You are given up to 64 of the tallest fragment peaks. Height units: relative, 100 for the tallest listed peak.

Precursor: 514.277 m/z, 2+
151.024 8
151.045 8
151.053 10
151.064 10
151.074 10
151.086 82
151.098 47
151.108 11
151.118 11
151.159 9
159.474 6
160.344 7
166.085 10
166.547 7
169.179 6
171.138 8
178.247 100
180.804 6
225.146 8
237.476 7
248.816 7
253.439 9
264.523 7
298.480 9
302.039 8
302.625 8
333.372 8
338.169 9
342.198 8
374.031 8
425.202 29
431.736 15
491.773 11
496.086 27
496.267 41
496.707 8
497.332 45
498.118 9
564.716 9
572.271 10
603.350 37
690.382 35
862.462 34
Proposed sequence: QTLLFSATF 0.85; alternatively VFVGLSSATF 0.15
Elemental formula: C49H74N10O14 | Calculated monoisotopic mass: 1026.5386 Da | Bond coverage: 4 of 8 | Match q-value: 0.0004 | Source protein: ATP-dependent RNA helicase DDX42 (DDX42, Q86XP3) | Residues the ladder does not order: Q1-L4, A7-T8
Fragment matches for the leading candidate:
166.085 y1+
338.169 y3+
425.202 y4+
572.271 y5+
603.350 b5+
690.382 b6+
862.462 b8+

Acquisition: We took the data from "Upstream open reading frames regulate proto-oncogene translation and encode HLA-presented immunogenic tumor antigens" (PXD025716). The sample was prepared from Homo sapiens. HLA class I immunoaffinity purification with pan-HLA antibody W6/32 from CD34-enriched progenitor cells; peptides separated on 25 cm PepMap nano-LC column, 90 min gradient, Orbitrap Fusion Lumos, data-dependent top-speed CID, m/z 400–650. Conditions of this sample: material: CD34-enriched hematopoietic progenitor cells from mobilized blood; clinical group: benign (no hematological malignancy); extract: HLA class I peptides (W6/32 immunoaffinity); method: nano-LC-MS/MS, Orbitrap Fusion Lumos, CID, positive. Peptides analyzed as is, no protease digest. The fragments were produced by CID.